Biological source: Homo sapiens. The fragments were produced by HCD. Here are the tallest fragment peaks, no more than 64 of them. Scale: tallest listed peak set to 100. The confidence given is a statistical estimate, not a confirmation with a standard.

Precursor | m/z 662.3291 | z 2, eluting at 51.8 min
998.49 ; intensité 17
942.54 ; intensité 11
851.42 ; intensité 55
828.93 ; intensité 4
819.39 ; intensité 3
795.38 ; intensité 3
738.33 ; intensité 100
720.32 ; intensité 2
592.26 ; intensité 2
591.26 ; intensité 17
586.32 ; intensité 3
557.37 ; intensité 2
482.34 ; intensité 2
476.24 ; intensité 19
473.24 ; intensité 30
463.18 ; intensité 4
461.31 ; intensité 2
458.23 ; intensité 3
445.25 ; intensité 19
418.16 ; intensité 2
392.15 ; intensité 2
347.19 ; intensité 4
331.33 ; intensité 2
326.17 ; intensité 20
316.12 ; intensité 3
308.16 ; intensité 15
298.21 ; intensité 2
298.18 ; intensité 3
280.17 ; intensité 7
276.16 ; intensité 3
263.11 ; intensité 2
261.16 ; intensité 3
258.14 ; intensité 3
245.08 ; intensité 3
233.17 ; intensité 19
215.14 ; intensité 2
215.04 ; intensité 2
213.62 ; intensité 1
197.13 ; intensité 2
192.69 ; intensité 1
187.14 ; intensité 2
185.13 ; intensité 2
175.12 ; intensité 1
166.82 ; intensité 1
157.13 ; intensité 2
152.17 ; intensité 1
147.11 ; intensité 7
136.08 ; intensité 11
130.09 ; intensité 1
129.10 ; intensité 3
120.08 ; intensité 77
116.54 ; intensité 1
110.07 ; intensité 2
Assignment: (-17.03)-QTLFIFDEAEK
Est. probability: 99%
Modified residues: cyclisation to pyroglutamate on the N-terminus; Molecular formula: C62H90N12O20; Calculated mass: 1322.6394 Da; From protein: Torsin-3A (TOR3A, Q9H497); Residues: 229-239; Species: Homo sapiens; Neutral mass: 1322.644 Da; Order taken from the database: Q1-L3
Fragment assignments: 120.08 -> Imm-F, 129.10 -> y1-H2O, 130.09 -> y1-NH3, 147.11 -> y1, 187.14 -> int TL-CO, 197.13 -> int TL-H2O, 215.14 -> int TL, 233.17 -> int LF-CO, 245.08 -> int DE, 258.14 -> y2-H2O, 261.16 -> int LF, 263.11 -> int FD, 276.16 -> y2, 298.18 -> a3, 308.16 -> b3-H2O, 316.12 -> int DEA, 326.17 -> b3, 347.19 -> y3, 445.25 -> a4, 458.23 -> y4-H2O, 463.18 -> int FDEA, 473.24 -> b4, 476.24 -> y4, 586.32 -> b5, 591.26 -> y5, 720.32 -> y6-H2O, 738.33 -> y6, 851.42 -> y7, 998.49 -> y8